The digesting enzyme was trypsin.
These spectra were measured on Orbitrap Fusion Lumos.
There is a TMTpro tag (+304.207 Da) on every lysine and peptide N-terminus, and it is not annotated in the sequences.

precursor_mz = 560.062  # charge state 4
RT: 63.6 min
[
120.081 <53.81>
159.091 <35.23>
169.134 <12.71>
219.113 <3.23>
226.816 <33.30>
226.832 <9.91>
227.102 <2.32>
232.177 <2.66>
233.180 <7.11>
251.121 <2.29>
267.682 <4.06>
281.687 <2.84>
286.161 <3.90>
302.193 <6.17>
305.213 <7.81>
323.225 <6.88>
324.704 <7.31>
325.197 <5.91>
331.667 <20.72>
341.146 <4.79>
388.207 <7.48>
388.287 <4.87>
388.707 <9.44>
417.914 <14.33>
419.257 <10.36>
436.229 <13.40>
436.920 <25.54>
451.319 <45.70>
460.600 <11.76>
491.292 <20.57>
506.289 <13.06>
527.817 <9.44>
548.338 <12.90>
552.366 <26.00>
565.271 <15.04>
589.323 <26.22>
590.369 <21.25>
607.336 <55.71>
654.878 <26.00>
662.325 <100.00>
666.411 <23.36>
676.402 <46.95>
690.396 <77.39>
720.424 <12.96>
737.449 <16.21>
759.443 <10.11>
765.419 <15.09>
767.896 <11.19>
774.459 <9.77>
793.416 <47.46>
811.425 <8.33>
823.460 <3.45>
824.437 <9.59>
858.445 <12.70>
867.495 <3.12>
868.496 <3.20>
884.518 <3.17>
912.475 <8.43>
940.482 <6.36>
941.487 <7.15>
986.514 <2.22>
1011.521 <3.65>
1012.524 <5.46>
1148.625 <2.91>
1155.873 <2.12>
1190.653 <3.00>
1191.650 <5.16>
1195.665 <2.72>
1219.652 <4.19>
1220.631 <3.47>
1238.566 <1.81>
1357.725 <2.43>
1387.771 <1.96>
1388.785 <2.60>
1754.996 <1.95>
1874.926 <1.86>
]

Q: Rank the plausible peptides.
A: WVLASRPHGAPVPENFR
Confidence: secure

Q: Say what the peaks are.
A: 120.081: immonium F | 159.091: immonium W | 227.102: int PE | 305.213: cleaved tag | 331.667: y5(2+) | 341.146: int PEN | 417.914: b8(3+) | 436.229: y3 | 436.920: b9(3+) | 460.600: b10(3+) | 491.292: b1 | 565.271: y4 | 654.878: b9(2+) | 662.325: y5 | 690.396: b10(2+) | 767.896: y14(2+) | 824.437: y15(2+) | 858.445: y7 | 986.514: y9

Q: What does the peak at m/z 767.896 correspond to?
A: The ion y14(2+) accounts for m/z 767.896: the last 14 residues (ASRPHGAPVPENFR), charge 2+.